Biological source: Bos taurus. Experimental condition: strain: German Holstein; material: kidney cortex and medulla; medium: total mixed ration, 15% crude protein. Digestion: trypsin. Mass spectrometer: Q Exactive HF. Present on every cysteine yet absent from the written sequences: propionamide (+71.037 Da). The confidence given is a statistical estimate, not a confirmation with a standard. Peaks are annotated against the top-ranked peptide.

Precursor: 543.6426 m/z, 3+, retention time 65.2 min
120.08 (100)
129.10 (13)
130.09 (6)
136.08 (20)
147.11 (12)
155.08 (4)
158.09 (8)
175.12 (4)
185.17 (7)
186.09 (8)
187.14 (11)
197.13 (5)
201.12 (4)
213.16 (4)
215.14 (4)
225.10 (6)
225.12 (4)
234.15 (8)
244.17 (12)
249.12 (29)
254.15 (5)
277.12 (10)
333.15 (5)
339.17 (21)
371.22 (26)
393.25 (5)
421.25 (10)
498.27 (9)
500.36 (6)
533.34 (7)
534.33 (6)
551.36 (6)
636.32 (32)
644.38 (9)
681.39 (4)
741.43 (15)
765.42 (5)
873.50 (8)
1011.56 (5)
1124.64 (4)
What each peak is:
- 371.22: y7++
- 136.08: immonium Y
- 741.43: y7+
- 129.10: y1-H2O+
- 244.17: y2+
- 147.11: y1+
- 421.25: b4-NH3+
- 498.27: internal PGVML
- 644.38: y6+
- 533.34: b5-H2O+
- 130.09: y1-NH3+
- 534.33: b5-NH3+
- 551.36: b5+
- 254.15: internal PGV
First choice: QPLVIYSSPGVMLPK (probable, 90%)
Elemental formula: C76H125N17O20S | Monoisotopic mass: 1627.9008 Da | Mass error: +3.2 ppm | Bond coverage: 5 of 14 | Source protein: Carnitine O-acetyltransferase (CRAT, Q08DN5) | Organism: Bos taurus | Residues the ladder does not order: Q1-I5, Y6-S8, G10-L13